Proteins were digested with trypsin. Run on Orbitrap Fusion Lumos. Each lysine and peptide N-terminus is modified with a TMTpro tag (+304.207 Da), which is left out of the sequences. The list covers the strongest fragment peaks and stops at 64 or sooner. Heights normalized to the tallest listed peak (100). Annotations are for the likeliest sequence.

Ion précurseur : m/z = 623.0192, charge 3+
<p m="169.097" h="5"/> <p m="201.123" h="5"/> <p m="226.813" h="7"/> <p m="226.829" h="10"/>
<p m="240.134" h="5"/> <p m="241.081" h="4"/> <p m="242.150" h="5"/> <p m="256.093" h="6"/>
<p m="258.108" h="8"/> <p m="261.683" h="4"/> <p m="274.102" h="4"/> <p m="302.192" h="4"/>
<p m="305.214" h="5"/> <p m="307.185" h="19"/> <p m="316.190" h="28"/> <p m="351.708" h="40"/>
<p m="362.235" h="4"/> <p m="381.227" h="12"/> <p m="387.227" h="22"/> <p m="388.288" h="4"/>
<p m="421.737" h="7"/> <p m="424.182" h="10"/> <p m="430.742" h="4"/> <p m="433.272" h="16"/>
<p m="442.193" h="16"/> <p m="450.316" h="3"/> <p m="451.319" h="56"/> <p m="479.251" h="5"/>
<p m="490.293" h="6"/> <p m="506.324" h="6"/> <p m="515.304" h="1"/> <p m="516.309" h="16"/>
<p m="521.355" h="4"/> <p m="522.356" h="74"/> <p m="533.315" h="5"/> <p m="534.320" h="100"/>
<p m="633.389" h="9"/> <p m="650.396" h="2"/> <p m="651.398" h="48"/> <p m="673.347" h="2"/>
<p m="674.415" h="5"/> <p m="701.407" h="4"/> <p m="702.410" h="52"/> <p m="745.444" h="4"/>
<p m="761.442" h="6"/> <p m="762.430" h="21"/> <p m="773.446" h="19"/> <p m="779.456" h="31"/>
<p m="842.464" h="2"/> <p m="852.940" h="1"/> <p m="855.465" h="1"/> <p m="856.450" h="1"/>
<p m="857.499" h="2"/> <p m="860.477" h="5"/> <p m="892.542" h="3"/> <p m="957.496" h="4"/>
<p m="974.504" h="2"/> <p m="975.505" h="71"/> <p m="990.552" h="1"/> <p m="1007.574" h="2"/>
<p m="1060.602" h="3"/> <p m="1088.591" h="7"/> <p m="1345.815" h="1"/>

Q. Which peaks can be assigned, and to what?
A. 169.097 int. PA, 240.134 int. PAA, 242.150 int. IQ, 256.093 int. ASD-H2O, 258.108 int. QE, 261.683 y2²⁺, 274.102 int. ASD, 305.214 intact tag, 362.235 b1, 381.227 y4-H2O²⁺, 433.272 b2, 442.193 int. PAASD, 451.319 y1, 506.324 a3, 516.309 b3-H2O, 522.356 y2, 534.320 b3, 633.389 y3-H2O, 651.398 y3, 674.415 a5, 702.410 b5, 761.442 y4-H2O, 762.430 y4-NH3, 773.446 b6, 779.456 y4, 842.464 b7-H2O, 860.477 b7, 892.542 y5, 957.496 b8-H2O, 975.505 b8, 1007.574 y6, 1088.591 b9

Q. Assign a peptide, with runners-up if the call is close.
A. GATPAASDIQEAK
Assignment confidence: near certain, 99%

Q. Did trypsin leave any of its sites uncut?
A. The peptide contains none.